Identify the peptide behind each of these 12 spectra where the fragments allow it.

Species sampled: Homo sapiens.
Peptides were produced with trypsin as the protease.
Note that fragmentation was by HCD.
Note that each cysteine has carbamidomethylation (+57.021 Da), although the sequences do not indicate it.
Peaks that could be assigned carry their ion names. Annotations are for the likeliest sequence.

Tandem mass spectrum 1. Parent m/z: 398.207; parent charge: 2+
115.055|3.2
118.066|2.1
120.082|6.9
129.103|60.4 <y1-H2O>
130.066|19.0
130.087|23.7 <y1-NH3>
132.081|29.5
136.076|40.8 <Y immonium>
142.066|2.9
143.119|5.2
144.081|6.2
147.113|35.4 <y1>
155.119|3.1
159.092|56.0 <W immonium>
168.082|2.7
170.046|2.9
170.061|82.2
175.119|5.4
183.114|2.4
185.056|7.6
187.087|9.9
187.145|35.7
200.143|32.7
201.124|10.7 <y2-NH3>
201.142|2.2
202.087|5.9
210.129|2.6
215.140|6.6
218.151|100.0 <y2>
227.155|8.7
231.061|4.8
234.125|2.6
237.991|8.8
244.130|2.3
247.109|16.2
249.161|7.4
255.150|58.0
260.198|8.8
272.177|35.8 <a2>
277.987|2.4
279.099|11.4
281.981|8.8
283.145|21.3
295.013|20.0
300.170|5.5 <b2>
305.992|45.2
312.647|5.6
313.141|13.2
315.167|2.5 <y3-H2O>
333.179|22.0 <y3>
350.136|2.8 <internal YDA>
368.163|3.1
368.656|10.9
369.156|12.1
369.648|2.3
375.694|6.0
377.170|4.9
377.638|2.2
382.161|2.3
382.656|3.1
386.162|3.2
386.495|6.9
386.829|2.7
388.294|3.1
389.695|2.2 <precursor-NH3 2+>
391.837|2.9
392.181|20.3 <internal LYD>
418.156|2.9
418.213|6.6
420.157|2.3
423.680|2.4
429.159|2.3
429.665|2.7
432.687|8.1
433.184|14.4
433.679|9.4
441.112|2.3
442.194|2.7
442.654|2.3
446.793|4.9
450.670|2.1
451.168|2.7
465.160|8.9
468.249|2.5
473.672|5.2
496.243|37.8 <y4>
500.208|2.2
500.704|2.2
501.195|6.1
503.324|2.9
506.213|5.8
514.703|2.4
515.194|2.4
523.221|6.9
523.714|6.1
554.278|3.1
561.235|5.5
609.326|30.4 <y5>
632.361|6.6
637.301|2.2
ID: WLYDAK, high, 99%
Cleavages seen: 5 of 5 | Protein: Desmoplakin (DSP, P15924) | Residues: 901-906 | Stretches of unproven order: none

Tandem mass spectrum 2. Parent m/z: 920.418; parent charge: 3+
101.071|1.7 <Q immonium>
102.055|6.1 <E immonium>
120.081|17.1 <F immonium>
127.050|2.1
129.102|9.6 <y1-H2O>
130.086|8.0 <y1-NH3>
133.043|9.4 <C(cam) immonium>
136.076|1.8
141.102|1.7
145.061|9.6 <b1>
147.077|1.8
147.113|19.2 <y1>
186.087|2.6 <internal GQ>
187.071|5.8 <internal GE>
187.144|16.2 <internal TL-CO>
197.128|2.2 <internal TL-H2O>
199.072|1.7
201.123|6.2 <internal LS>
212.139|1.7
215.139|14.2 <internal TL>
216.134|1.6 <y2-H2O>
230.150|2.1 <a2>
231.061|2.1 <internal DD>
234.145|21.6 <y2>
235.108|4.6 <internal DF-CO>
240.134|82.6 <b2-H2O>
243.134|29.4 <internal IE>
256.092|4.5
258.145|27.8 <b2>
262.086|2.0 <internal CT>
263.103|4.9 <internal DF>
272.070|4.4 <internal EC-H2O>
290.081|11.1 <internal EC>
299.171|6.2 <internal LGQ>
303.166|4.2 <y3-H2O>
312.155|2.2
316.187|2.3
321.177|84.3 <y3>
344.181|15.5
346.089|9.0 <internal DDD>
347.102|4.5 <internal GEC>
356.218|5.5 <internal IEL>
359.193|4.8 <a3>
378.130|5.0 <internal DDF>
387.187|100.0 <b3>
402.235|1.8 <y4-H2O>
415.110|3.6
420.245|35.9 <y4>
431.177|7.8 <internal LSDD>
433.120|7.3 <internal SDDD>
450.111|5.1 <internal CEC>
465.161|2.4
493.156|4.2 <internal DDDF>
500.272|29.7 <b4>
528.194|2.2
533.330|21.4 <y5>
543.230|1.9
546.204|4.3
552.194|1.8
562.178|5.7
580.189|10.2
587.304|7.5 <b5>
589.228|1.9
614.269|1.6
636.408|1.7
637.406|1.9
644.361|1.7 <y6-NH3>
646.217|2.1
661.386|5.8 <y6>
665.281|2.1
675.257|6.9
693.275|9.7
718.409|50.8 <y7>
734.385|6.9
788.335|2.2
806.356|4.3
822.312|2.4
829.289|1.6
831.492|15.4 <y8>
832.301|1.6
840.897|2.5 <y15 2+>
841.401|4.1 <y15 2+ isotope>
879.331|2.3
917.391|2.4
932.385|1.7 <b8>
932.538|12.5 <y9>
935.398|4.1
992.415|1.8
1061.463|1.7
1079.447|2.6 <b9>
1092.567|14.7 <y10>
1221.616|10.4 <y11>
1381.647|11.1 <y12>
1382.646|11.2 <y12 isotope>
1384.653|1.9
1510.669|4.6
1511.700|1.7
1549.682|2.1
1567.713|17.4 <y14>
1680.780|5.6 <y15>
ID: [Carbamyl]-TIELSDDDFLGECECTLGQIVSSK, high, 99%
Cleavages seen: 20 of 23 | Protein: Copine-3 (CPNE3, O75131) | Residues: 86-109 | Stretches of unproven order: G11-E12

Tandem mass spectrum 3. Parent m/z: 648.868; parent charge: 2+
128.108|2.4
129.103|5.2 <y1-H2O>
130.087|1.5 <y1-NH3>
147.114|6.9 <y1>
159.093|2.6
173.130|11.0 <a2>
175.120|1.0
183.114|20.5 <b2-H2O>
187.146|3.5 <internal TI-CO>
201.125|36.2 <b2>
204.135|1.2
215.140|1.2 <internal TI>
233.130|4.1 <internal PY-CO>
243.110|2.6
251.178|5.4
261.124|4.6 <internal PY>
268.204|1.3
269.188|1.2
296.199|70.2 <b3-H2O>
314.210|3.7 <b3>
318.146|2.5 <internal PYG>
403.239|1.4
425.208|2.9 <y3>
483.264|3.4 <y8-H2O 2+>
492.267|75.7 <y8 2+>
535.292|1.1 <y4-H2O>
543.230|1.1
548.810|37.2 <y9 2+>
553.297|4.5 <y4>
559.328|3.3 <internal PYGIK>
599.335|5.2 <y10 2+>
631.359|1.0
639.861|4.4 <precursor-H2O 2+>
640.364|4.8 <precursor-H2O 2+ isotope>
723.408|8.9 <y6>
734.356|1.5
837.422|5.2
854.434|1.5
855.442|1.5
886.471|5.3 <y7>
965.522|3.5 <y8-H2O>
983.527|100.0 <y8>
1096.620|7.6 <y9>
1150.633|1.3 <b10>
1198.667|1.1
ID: VTIPYGIKYDK, high, 99%
Cleavages seen: 8 of 10 | Stretches of unproven order: G6-I7, Y9-D10

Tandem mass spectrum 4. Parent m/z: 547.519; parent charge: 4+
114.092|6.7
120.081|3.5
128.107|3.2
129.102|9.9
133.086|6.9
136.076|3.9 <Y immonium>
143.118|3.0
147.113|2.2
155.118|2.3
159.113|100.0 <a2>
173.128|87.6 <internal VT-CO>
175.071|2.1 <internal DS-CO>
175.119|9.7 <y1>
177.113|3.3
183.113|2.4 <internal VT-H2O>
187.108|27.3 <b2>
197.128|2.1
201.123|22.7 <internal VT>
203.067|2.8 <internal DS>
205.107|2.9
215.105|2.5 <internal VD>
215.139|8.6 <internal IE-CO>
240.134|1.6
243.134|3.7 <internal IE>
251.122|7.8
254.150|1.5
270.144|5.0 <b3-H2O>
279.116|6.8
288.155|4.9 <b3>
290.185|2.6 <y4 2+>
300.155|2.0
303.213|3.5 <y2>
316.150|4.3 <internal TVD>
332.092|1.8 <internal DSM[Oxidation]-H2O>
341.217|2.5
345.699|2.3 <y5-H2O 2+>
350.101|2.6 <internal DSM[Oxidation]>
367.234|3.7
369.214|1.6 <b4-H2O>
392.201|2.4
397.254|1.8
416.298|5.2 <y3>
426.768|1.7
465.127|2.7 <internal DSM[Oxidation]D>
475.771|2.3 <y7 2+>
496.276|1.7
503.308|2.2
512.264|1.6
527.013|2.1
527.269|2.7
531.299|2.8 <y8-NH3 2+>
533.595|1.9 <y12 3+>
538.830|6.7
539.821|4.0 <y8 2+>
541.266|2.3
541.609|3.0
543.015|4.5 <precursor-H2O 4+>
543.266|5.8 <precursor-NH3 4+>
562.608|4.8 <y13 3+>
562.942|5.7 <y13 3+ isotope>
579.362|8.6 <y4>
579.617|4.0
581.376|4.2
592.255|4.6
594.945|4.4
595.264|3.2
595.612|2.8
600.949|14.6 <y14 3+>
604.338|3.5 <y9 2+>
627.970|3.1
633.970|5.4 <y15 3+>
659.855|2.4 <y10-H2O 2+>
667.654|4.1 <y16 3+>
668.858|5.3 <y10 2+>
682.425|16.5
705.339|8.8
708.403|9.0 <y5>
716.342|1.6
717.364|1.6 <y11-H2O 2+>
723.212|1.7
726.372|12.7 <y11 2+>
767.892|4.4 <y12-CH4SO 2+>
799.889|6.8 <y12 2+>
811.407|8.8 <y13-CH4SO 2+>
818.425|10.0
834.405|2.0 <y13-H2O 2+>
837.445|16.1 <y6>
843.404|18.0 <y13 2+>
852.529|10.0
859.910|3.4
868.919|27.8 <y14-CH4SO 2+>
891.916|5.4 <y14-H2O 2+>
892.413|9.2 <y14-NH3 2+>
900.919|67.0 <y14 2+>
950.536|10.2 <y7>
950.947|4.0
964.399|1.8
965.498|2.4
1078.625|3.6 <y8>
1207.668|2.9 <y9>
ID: SVTVDSM[Oxidation]DEEKIEEYLKR, high, 99%
Cleavages seen: 16 of 17 | Protein: Transcription initiation factor IIE subunit beta (GTF2E2, P29084) | Residues: 222-239 | Stretches of unproven order: S1-V2

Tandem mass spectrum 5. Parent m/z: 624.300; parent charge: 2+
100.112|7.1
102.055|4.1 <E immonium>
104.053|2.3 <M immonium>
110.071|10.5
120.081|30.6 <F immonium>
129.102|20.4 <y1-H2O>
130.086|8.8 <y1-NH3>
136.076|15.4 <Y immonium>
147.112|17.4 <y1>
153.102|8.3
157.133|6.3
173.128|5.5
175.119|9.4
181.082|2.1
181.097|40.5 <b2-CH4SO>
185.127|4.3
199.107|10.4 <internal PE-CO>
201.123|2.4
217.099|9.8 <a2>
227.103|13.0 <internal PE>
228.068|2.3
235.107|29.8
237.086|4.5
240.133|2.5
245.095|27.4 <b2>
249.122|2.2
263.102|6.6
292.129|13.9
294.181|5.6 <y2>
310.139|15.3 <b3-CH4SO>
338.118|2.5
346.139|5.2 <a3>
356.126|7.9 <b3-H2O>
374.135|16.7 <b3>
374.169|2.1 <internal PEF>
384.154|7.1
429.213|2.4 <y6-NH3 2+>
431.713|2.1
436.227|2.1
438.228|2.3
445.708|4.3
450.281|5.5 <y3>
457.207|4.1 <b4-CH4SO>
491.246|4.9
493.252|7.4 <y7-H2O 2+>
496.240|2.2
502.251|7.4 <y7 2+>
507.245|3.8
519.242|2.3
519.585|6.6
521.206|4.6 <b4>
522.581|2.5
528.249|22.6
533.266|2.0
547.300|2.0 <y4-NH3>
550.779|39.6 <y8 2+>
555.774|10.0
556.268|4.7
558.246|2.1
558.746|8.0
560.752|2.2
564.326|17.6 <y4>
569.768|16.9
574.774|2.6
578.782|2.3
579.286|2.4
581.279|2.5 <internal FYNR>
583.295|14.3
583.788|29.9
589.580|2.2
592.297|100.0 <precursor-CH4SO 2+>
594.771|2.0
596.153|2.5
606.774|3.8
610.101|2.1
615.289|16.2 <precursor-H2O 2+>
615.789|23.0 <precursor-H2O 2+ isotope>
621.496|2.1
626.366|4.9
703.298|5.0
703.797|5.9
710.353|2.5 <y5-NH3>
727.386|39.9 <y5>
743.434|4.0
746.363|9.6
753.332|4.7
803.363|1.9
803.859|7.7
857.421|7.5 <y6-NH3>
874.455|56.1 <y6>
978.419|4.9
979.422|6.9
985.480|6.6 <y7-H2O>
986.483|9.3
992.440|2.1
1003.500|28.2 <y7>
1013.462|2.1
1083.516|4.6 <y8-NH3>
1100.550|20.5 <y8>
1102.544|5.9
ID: M[Oxidation]PEFYNRFK, high, 99%
Cleavages seen: 8 of 8 | Protein: Argininosuccinate synthase (ASS1, P00966) | Residues: 147-155 | Stretches of unproven order: none

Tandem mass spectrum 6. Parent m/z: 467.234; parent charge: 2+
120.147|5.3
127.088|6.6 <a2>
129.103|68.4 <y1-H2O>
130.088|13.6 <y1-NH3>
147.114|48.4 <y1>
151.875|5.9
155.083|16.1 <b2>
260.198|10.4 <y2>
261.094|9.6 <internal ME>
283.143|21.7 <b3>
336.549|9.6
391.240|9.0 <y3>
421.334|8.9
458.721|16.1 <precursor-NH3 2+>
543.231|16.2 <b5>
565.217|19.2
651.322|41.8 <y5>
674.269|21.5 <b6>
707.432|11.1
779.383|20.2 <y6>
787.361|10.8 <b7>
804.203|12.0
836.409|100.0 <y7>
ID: PGQMEMLK, high, 99%
Cleavages seen: 6 of 7 | Stretches of unproven order: M4-E5

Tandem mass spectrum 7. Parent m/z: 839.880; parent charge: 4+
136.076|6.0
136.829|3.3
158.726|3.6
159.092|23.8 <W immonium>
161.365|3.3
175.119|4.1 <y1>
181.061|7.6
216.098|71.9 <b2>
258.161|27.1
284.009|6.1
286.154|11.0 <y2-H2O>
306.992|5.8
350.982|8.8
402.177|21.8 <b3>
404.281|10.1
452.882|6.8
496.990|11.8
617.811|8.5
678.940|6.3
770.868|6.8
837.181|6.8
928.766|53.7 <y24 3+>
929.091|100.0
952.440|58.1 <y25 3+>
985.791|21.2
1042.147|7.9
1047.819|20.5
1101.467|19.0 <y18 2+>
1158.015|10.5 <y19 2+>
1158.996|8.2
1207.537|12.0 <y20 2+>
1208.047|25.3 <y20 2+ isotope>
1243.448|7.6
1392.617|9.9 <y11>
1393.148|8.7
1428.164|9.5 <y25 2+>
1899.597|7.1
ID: SQWVAPSSVVLHDEGQNEEDVEKEEETER at M+1, low, 55% / SQWVAPSSVVLHDEGQN[Deamidated]EEDVEKEEETER, very low, 20% / SQWVAPSSVVLHDEGQ[Deamidated]NEEDVEKEEETER, very low, 15%
Protein: Exosome complex exonuclease RRP44 (DIS3, Q9Y2L1) | Residues: 300-328

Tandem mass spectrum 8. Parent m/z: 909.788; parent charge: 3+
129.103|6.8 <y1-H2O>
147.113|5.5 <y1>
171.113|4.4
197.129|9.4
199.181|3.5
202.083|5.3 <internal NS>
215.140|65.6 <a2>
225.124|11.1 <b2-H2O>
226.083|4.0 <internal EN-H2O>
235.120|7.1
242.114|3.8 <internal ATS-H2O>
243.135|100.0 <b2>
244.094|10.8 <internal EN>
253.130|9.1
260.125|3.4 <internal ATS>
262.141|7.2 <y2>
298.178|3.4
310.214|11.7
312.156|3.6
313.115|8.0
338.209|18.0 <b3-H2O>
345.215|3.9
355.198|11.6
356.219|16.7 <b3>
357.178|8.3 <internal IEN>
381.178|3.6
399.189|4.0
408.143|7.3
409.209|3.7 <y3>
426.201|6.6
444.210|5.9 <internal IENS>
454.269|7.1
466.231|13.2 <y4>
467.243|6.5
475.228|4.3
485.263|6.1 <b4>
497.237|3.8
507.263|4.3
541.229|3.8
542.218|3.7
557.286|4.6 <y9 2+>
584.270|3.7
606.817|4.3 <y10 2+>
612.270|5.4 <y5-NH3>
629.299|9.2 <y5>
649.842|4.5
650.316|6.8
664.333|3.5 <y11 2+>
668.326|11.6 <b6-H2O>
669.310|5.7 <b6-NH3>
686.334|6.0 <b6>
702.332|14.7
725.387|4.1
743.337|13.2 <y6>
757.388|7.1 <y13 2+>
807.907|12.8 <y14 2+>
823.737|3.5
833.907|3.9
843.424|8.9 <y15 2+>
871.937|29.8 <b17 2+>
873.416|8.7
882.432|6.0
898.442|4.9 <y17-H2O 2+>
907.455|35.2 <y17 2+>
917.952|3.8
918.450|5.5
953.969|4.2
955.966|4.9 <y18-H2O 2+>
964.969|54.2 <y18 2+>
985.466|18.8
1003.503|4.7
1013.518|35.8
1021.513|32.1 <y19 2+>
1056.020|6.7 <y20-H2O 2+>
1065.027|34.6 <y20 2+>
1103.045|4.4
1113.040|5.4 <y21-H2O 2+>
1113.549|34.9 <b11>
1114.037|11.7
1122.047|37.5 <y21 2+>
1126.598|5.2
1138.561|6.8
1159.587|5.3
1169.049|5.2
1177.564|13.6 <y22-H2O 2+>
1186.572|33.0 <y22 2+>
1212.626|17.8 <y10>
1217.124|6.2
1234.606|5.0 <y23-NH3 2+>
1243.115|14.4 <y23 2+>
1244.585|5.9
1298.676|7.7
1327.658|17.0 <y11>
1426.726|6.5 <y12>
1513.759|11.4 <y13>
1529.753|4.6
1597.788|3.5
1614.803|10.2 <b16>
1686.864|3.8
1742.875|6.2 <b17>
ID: ELIENSLDAGATSVDVKLENYGFDK, high, 99%
Cleavages seen: 21 of 24 | Protein: PMS1 protein homolog 1 (PMS1, P54277) | Residues: 27-51 | Stretches of unproven order: E1-L2, A9-G10, L18-E19

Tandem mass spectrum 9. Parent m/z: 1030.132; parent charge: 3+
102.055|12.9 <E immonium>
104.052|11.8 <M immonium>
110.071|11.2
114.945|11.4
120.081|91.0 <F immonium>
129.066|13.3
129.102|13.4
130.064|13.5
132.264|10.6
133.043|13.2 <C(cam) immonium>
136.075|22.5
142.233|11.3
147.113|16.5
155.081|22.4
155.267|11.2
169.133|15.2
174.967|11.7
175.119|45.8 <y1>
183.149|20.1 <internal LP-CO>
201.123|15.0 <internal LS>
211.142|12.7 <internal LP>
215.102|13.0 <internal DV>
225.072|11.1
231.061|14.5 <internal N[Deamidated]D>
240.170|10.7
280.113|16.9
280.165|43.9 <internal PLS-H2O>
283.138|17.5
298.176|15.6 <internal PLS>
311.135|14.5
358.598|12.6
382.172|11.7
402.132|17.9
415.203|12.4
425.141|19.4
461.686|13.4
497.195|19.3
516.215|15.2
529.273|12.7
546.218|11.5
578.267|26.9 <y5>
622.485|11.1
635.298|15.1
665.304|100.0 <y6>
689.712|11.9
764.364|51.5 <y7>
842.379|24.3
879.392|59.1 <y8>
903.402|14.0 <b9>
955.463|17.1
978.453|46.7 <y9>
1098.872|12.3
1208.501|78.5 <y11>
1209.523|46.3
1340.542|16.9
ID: LMSANASDLPLSIECFMN[Deamidated]DVDVSGTMNR, fairly high, 90%
Cleavages seen: 8 of 27 | Protein: Heat shock 70 kDa protein 4 (HSPA4, P34932) | Residues: 276-303 | Stretches of unproven order: L1-L9, P10-M17, N18-D19, G24-N27

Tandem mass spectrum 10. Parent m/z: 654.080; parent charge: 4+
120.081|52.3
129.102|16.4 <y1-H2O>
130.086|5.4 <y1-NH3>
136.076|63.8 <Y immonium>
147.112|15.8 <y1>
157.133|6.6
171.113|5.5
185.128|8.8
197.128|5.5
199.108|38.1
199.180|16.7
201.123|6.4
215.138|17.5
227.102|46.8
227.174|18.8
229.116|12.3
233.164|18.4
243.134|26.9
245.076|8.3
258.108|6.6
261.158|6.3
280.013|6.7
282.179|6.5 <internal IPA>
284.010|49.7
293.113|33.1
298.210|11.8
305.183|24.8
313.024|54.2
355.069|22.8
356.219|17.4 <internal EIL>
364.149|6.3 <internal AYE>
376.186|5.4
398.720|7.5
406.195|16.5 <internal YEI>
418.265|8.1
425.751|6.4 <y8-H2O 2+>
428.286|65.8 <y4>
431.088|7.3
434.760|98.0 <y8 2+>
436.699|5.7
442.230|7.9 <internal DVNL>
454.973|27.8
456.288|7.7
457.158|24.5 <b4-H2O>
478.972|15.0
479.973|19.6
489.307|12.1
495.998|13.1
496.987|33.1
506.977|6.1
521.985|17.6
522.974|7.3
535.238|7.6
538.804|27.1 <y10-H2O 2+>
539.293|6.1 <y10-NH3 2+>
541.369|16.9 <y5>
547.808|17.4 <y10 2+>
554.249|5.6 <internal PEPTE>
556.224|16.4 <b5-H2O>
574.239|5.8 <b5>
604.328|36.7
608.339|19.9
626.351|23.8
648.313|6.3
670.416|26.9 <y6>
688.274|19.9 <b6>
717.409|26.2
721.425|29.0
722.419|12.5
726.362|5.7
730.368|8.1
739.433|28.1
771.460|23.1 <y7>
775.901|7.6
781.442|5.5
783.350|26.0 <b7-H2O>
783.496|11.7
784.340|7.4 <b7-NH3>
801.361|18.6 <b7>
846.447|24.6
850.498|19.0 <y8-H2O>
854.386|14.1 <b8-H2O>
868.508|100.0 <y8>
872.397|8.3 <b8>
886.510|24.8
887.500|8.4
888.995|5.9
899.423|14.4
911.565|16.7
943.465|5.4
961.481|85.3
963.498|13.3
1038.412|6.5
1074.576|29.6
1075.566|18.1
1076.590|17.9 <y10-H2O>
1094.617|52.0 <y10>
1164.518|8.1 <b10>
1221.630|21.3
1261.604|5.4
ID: ETEDVNLAYEILEPEPTEIPALK, fairly high, 90%
Cleavages seen: 12 of 22 | Protein: General transcription factor IIE subunit 1 (GTF2E1, P29083) | Residues: 193-215 | Stretches of unproven order: E1-V5, Y9-E10, I11-E13, P14-E15, P20-L22

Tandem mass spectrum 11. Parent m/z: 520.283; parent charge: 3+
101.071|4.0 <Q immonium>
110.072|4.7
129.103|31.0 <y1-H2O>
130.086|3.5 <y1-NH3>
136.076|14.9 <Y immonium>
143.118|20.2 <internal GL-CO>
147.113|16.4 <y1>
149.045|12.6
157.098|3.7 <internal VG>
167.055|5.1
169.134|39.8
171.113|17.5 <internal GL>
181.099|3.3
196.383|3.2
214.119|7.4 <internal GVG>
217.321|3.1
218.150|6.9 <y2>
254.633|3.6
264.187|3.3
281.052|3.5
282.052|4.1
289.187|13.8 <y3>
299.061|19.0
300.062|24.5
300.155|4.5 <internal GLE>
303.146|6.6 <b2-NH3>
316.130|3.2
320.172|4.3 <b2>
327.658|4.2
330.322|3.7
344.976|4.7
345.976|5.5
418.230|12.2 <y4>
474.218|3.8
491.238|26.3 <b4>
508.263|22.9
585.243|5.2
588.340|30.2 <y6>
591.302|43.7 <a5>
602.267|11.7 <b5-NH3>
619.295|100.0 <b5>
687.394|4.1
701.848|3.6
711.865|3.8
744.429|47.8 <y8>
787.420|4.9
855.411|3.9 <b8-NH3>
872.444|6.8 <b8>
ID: YRGNQPVGVGLEAAK, high, 99%
Cleavages seen: 10 of 14 | Protein: Thrombospondin-2 (THBS2, P35442) | Residues: 626-640 | Stretches of unproven order: Y1-R2, G3-N4, P6-V7, G10-L11

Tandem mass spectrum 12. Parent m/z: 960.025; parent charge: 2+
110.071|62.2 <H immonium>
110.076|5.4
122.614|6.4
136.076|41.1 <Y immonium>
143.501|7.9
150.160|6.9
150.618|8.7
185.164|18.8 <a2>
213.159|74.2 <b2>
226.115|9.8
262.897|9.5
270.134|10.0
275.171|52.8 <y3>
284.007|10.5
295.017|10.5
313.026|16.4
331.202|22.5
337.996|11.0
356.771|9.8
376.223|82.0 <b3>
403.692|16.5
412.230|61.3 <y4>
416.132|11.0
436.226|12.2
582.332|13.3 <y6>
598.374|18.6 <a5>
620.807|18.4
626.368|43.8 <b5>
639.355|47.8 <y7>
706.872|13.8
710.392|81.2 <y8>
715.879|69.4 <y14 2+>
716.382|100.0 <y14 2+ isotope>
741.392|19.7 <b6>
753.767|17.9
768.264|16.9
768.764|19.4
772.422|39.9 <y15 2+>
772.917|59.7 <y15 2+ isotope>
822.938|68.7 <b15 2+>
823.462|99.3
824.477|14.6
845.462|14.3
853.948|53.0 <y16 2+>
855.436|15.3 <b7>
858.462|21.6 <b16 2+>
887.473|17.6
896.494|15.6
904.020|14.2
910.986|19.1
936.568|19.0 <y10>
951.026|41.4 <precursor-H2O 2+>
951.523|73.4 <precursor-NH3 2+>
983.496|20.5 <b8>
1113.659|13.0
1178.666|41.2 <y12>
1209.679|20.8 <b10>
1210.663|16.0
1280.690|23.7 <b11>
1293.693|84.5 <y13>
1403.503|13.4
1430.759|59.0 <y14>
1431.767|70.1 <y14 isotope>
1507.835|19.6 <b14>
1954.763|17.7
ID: VLYLHN[Deamidated]NQLLAGGLHAGK, high, 99%
Cleavages seen: 13 of 17 | Protein: Interleukin-36 receptor antagonist protein (IL36RN, Q9UBH0) | Residues: 18-35 | Stretches of unproven order: V1-L2, G13-L14, G17-K18